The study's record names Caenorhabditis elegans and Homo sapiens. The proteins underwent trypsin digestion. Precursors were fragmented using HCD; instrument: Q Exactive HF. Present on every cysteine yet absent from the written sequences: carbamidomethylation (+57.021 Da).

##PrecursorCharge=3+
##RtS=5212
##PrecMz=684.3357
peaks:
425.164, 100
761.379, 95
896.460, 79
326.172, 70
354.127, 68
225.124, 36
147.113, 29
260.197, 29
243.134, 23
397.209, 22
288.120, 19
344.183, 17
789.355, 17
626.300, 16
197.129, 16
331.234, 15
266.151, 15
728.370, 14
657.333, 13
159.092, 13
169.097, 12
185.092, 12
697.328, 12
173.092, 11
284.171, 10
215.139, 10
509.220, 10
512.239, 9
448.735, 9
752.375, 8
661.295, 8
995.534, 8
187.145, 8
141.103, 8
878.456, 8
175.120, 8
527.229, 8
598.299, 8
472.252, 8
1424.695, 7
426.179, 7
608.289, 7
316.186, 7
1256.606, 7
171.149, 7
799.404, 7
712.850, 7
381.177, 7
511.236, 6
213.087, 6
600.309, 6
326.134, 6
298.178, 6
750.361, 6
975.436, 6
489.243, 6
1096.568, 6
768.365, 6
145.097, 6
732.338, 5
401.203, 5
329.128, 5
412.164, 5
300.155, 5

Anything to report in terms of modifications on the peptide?
Yes, the peptide carries acetylation on the N-terminus.

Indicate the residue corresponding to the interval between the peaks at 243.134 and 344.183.
Observed 101.049, residue mass 101.048, matched to threonine (T).

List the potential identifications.
- [+42.0106]-SLTADPPACTVPAAGGASTHK - very strong

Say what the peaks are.
int(PA-CO) 141.103, int(TA-CO) 145.097, y1 147.113, int(PA) 169.097, int(TA) 173.092, int(DP-CO) 185.092, int(VP) 197.129, int(DP) 213.087, a2 215.139, b2-H2O 225.124, b2 243.134, int(PPA) 266.151, y2 284.171, int(TAD) 288.120, int(TVP) 298.178, a3 316.186, b3-H2O 326.172, int(PAC) 329.128, b3 344.183, int(ADPP) 381.177, b4-H2O 397.209, int(LTAD) 401.203, int(PPAC) 426.179, y10++ 448.735, y4 472.252, b5-H2O 512.239, int(PPACT) 527.229, y6 600.309, int(PPACTV) 626.300, y7 657.333, y15++ 712.850, y8 728.370, y16-H2O++ 752.375, y16++ 761.379, y9 799.404, y10-H2O 878.456, y10 896.460, y11 995.534, y12 1096.568, y13 1256.606, y15 1424.695

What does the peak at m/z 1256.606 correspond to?
The peak at m/z 1256.606 is y13: the last 13 residues (CTVPAAGGASTHK), charge 1+.

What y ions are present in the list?
y1, y2, y4, y6, y7, y8, y9, y10, y11, y12, y13, y15 and y16.

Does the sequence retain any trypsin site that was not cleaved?
The peptide contains none.